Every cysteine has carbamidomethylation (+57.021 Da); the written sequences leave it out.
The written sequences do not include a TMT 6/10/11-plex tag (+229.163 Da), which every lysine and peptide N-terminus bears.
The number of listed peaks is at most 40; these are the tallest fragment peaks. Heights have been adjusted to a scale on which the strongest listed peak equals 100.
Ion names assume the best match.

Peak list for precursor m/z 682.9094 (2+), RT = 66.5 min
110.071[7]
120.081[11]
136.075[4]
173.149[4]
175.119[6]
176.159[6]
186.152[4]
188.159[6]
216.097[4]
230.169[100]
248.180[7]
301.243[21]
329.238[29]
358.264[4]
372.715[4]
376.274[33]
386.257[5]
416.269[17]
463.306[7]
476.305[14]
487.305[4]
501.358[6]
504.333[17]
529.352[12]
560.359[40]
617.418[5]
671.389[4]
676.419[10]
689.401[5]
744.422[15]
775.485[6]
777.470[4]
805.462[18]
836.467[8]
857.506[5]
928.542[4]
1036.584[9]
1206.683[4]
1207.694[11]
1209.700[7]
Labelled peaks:
- 376.27: y1 +K
- 463.31: y2 +S
- 560.36: y3 +P
- 689.40: y4 +E
- 836.47: y5 +F
- 1036.58: y7 +SL
- 329.24: b1 +V
- 416.27: b2 +S
- 529.35: b3 +L
- 676.42: b4 +F
- 805.46: b5 +E
- 358.26: y1-H2O
- 671.39: y4-H2O
- 301.24: a1
- 501.36: a3
- 777.47: a5
- 120.08: imm(F)
- 230.17: whole tag
Proposed sequence: VSLFEPSK
ID confidence: very strong
Modified residues: only the fixed ones; Chemical formula: C58[13C]8H107N11[15N]2O17; Matched intensity: 69%; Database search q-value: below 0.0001; Neutral mass: 1363.804 Da; Residues the ladder does not order: none

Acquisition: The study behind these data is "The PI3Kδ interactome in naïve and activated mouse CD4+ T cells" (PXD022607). Taxon: Mus musculus. Sample details: material: CD4+ T cell blasts; extract: streptavidin affinity purification; mixed: p110δ-AviTag vs control pull-down, unstimulated vs TCR-stimulated. Proteins were cut into peptides with trypsin. The measurements used Q Exactive Plus as the mass spectrometer and HCD for fragmentation.